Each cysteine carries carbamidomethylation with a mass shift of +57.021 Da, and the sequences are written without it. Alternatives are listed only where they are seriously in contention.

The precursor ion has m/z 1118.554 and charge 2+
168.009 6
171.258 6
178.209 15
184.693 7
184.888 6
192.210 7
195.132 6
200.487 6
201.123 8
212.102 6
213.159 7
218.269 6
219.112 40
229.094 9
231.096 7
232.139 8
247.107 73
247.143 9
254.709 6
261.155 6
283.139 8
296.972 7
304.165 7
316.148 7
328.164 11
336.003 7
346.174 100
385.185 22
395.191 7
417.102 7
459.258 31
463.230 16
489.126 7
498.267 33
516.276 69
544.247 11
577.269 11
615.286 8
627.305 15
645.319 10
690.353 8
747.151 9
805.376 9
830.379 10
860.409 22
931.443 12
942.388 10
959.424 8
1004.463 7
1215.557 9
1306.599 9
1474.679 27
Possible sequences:
1) (+42.01)-GFVIVGFPANNFASQEPGTNK (high, 85%)
Chemical formula: C102H150N26O31 | Calculated mass: 2235.0960 Da | Matched intensity: 66% | Cleavages seen: 10 of 20 | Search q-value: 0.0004 | Source protein: Glutathione peroxidase (Fjoh_2944, A5FFP8) | Location: 92-112 | Species: Flavobacterium johnsoniae | Observed mass: 2235.093 Da
Interpreted peaks: 261.155 = y2 | 516.276 = y5 | 645.319 = y6 | 860.409 = y8 | 931.443 = y9 | 1306.599 = y12 | 1474.679 = y14 | 247.107 = b2 | 346.174 = b3 | 459.258 = b4 | 498.267 = y5-18 | 627.305 = y6-18 | 229.094 = b2-18 | 328.164 = b3-18 | 219.112 = a2 | 213.159 = int(VI) | 247.143 = int(FV) | 283.139 = int(PAN) | 304.165 = int(VGF) | 544.247 = int(PANNF) | 615.286 = int(PANNFA)

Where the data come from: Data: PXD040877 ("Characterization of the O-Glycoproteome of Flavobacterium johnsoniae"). Origin (species): Flavobacterium johnsoniae UW101. The sample: strain: UW101; material: soluble fraction; extract: SDS-PAGE gel bands, trypsin digest. Digestion: trypsin. MS/MS acquired on Orbitrap Fusion Lumos.